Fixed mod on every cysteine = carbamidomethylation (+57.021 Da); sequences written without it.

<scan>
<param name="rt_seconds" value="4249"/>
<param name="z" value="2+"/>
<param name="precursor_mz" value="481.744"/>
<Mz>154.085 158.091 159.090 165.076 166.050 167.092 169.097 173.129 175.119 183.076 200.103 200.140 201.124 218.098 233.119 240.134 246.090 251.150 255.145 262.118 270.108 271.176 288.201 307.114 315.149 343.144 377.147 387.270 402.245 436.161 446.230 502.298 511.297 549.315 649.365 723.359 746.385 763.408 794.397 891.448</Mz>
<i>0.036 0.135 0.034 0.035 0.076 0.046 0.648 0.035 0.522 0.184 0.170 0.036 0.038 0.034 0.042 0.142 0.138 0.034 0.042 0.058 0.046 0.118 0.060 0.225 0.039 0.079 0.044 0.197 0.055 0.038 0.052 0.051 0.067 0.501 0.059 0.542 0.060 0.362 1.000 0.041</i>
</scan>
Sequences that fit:
- APAASMSATR, moderate, 65%
Observed mass: 961.473 Da
Peak assignments: 794.397 [y8]; 169.097 [b2]; 723.359 [y7]; 175.119 [y1]; 240.134 [b3]; 158.091 [y1-NH3]; 446.230 [y9++]; 891.448 [y9]

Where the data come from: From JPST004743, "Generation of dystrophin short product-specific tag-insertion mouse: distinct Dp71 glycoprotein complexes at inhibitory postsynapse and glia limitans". Organism of origin: Mus musculus. The protease used was trypsin. MS instrument: Q Exactive | fragmentation: HCD.